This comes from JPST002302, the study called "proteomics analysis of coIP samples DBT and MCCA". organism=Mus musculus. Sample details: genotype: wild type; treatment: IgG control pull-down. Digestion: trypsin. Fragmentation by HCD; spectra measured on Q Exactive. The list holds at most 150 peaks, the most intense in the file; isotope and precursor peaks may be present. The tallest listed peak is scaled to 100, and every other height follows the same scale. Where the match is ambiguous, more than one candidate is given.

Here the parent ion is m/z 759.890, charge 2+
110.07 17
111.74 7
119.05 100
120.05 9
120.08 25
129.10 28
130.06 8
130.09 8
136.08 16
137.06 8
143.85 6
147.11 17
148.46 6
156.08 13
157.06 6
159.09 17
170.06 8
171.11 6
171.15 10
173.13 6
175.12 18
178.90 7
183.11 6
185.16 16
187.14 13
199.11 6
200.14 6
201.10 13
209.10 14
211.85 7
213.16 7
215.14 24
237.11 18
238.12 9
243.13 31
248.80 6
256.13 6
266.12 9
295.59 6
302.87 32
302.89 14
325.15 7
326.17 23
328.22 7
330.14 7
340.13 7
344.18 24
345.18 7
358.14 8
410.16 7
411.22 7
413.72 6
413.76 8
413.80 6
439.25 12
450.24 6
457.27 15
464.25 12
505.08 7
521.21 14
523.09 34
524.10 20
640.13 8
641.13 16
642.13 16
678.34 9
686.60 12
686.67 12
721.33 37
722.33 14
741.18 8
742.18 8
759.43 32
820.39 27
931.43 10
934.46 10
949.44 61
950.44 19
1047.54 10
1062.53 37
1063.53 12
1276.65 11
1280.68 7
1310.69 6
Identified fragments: 175.12 [y1]; 521.21 [y4]; 721.33 [y6]; 820.39 [y7]; 949.44 [y8]; 1062.53 [y9]; 1276.65 [y11]; 243.13 [b2]; 344.18 [b3]; 457.27 [b4]; 931.43 [y8-H2O]; 326.17 [b3-H2O]; 439.25 [b4-H2O]; 215.14 [a2]; 328.22 [internal TLI]; 345.18 [b3 M+1]; 722.33 [y6 M+1]; 950.44 [y8 M+1]; 1063.53 [y9 M+1]
Sequence: LETLIEVSIEC(+57.02)GR (prob. 0.99)
Modifications: carbamidomethylation on C11; Backbone bonds with an ion: 8 of 12; Source protein: Inactive ADP-ribosyltransferase ARH2 (Adprhl1, Q8BGK2); Residues: 148-160; Protein's organism: Mus musculus; Precursor neutral mass: 1517.765 Da; Residues whose order the peaks leave open: L1-E2, S8-I9, E10-G12